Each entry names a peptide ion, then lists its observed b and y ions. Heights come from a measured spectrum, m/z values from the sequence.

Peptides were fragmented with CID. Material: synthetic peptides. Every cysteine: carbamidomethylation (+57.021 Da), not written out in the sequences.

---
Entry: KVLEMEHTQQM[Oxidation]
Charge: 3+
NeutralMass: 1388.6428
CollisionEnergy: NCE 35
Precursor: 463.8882
mzs: [166.053, 294.112, 422.170, 434.223, 470.297, 484.747, 548.776, 612.806, 631.281]
intensities: [9, 3, 12, 2, 2, 2, 22, 100, 3]
ann: ["y1+", "y2+", "y3+", "b7++", "b4+", "b8++", "b9++", "b10++", "y10++"]

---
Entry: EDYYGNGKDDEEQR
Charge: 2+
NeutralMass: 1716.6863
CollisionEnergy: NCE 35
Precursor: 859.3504
mzs: [303.178, 408.140, 432.220, 488.720, 545.742, 561.263, 574.252, 655.784, 676.290, 737.316, 791.317, 794.829, 799.289, 919.412, 976.433, 1042.411, 1090.476, 1147.497, 1157.438, 1286.481, 1310.561, 1415.523]
intensities: [7, 4, 7, 1, 3, 20, 6, 17, 15, 100, 24, 27, 3, 6, 15, 7, 8, 25, 10, 3, 4, 4]
ann: ["y2+", "b3+", "y3+", "y8++", "y9++", "y4+", "y10++", "y11++", "y5+", "y12++", "y6+", "y13++", "b7+", "y7+", "y8+", "b9+", "y9+", "y10+", "b10+", "b11+", "y11+", "b12+"]

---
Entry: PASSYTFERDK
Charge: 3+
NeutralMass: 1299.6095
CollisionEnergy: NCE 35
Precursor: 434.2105
mzs: [147.113, 169.097, 209.624, 256.129, 343.161, 347.680, 398.203, 418.241, 479.735, 506.225, 523.251, 547.283, 566.767, 577.759, 602.286, 607.272, 694.352, 795.400]
intensities: [3, 7, 3, 2, 2, 6, 7, 4, 3, 5, 8, 11, 100, 13, 45, 3, 12, 3]
ann: ["y1+", "b2+", "y3++", "b3+", "b4+", "y5++", "y6++", "y3+", "y7++", "b5+", "y8++", "y4+", "y9++", "b10++", "y10++", "b6+", "y5+", "y6+"]

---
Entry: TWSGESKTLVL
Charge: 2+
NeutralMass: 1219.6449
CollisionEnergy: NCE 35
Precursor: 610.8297
mzs: [231.170, 288.134, 375.166, 445.302, 495.748, 545.282, 560.306, 561.230, 573.397, 648.262, 660.429, 776.357, 789.472, 846.493, 877.405, 933.525, 990.489, 1089.557]
intensities: [13, 34, 4, 5, 18, 100, 2, 12, 5, 6, 10, 10, 4, 11, 4, 63, 40, 18]
ann: ["y2+", "b2+", "b3+", "y4+", "b9++", "b10++", "y10++", "b5+", "y5+", "b6+", "y6+", "b7+", "y7+", "y8+", "b8+", "y9+", "b9+", "b10+"]

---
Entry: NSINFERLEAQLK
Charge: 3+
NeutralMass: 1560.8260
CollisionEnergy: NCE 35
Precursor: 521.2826
mzs: [202.082, 260.197, 315.166, 388.255, 429.209, 431.214, 459.293, 487.756, 493.785, 552.278, 567.319, 588.335, 624.341, 651.826, 680.883, 701.419, 724.399]
intensities: [9, 2, 13, 2, 7, 3, 6, 2, 13, 1, 17, 3, 100, 2, 97, 3, 14]
ann: ["b2+", "y2+", "b3+", "y3+", "b4+", "b7++", "y4+", "b8++", "y8++", "b9++", "y9++", "y5+", "y10++", "b11++", "y11++", "y6+", "y12++"]

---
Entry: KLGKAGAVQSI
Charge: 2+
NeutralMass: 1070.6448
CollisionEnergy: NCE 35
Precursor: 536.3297
mzs: [219.134, 242.186, 299.208, 347.193, 363.237, 415.740, 427.303, 446.261, 470.782, 472.282, 498.340, 517.298, 555.361, 574.320, 626.398, 645.357, 725.467, 773.452, 830.473, 853.525, 940.557, 943.557]
intensities: [26, 14, 10, 18, 10, 8, 80, 10, 100, 10, 18, 6, 6, 4, 28, 14, 80, 6, 90, 58, 6, 100]
ann: ["y2+", "b2+", "b3+", "y3+", "b8++", "y9++", "b4+", "y4+", "b10++", "y10++", "b5+", "y5+", "b6+", "y6+", "b7+", "y7+", "b8+", "y8+", "y9+", "b9+", "b10+", "y10+"]

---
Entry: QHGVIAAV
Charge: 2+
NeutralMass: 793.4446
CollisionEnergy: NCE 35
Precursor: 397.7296
mzs: [118.086, 189.123, 211.611, 260.160, 266.125, 268.153, 303.672, 323.146, 333.700, 339.190, 373.245, 422.215, 529.334, 535.299, 606.336, 677.373]
intensities: [14, 22, 2, 11, 2, 2, 2, 3, 1, 74, 7, 6, 3, 19, 39, 100]
ann: ["y1+", "y2+", "b4++", "y3+", "b2+", "b5++", "b6++", "b3+", "y7++", "b7++", "y4+", "b4+", "y6+", "b5+", "b6+", "b7+"]

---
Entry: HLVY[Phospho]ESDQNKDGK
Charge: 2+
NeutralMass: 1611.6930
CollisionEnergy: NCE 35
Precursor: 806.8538
mzs: [251.150, 319.161, 350.219, 447.256, 526.708, 561.299, 583.729, 593.248, 632.248, 681.782, 689.358, 705.290, 722.291, 733.801, 738.324, 891.417, 924.350, 1020.459, 1052.408, 1166.451, 1263.489, 1294.546, 1362.557, 1409.573, 1466.595, 1475.641]
intensities: [43, 20, 9, 3, 3, 17, 2, 8, 13, 9, 53, 64, 22, 27, 56, 29, 100, 20, 17, 26, 48, 20, 86, 32, 3, 7]
ann: ["b2+", "y3+", "b3+", "y4+", "b8++", "y5+", "b9++", "b4+", "y10++", "y11++", "y6+", "b11++", "b5+", "b12++", "y12++", "y8+", "b7+", "y9+", "b8+", "b9+", "y10+", "b10+", "y11+", "b11+", "b12+", "y12+"]

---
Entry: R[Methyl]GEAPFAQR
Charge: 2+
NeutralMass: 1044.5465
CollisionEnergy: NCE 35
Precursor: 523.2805
mzs: [175.119, 228.146, 263.143, 303.178, 309.672, 336.677, 345.190, 357.188, 372.195, 374.215, 409.711, 428.225, 436.225, 438.222, 525.278, 618.336, 672.346, 689.373, 743.383, 818.416, 871.442, 875.437]
intensities: [42, 10, 7, 11, 9, 2, 2, 70, 20, 12, 3, 38, 3, 4, 1, 39, 100, 89, 91, 13, 89, 88]
ann: ["y1+", "b2+", "b5++", "y2+", "y5++", "b6++", "y6++", "b3+", "b7++", "y3+", "y7++", "b4+", "b8++", "y8++", "b5+", "y5+", "b6+", "y6+", "b7+", "y7+", "b8+", "y8+"]